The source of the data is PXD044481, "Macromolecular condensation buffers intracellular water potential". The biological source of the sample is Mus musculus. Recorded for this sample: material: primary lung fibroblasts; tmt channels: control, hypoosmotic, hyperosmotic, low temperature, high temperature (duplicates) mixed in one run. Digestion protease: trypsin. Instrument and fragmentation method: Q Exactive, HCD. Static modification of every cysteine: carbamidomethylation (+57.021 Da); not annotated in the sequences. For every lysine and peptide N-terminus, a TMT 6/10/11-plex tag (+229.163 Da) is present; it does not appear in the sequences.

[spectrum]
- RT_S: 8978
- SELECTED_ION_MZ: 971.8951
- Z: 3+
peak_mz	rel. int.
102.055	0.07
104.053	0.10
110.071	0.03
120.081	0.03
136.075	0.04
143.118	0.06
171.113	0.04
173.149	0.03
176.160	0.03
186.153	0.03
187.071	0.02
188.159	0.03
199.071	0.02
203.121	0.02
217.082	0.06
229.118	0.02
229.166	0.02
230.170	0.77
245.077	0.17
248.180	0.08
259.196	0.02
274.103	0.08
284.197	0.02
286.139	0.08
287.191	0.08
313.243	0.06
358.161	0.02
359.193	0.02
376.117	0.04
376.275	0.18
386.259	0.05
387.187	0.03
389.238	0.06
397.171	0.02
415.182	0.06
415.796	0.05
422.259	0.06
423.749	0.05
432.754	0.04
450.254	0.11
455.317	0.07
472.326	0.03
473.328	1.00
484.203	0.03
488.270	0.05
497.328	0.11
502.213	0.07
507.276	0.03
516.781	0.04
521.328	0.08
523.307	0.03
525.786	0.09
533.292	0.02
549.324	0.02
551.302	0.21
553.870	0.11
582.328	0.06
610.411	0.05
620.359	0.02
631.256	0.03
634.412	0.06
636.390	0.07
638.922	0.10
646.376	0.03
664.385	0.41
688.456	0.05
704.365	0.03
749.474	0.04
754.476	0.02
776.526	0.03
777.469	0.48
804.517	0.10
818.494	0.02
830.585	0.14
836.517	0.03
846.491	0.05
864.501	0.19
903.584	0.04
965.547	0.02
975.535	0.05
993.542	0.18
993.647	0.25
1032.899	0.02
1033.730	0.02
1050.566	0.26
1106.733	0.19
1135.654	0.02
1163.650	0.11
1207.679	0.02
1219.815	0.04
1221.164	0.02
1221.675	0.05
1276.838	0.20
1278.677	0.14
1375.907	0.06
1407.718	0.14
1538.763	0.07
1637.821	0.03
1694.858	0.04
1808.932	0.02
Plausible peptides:
* GYTLLSEGIDEMVGIIYKPK (confidence 0.99)
Mods: only the fixed ones; Molecular formula: C126[13C]12H224N25[15N]3O37S; Protein: U5 small nuclear ribonucleoprotein 200 kDa helicase (Snrnp200, Q6P4T2); Protein positions: 86-105
Interpreted peaks: 473.33 = y2 | 230.17 = tag ion | 777.47 = b5 | 664.39 = b4 | 1050.57 = b8 | 993.65 = y4 | 551.30 = b3 | 1276.84 = y7 | 864.50 = b6 | 1106.73 = y5 | 993.54 = b7 | 376.28 = y1 | 245.08 = internal-DE | 1407.72 = b11 | 830.59 = y3 | 1278.68 = b10 | 553.87 = y5^2+ | 1163.65 = b9 | 450.25 = b2 | 497.33 = y4^2+ | 638.92 = y7^2+ | 104.05 = imm M | 287.19 = b1 | 274.10 = internal-SEG | 521.33 = internal-YK | 286.14 = internal-GID | 636.39 = a4 | 455.32 = y2-H2O | 102.06 = imm E | 1538.76 = b12 | 422.26 = a2 | 415.18 = internal-EGID | 143.12 = internal-GI-CO | 217.08 = internal-SE | 634.41 = internal-IYK | 1375.91 = y8 | 846.49 = b6-H2O | 610.41 = y6^2+ | 1221.68 = b18^2+ iso1 | 975.54 = b7-H2O | 688.46 = y8^2+ | 415.80 = y3^2+ | 1219.82 = y6 | 136.08 = imm Y | 171.11 = internal-GI | 1694.86 = b14 | 749.47 = a5 | 376.12 = internal-DEM | 523.31 = a3 | 387.19 = internal-LSEG | 646.38 = b4-H2O | 1637.82 = b13 | 229.12 = internal-ID | 1135.65 = a9 | 533.29 = b3-H2O | 965.55 = a7 | 284.20 = internal-GII | 818.49 = y10^2+ | 187.07 = internal-EG | 259.20 = a1 | 1221.16 = b18^2+ | 358.16 = internal-IDE | 199.07 = internal-SE-H2O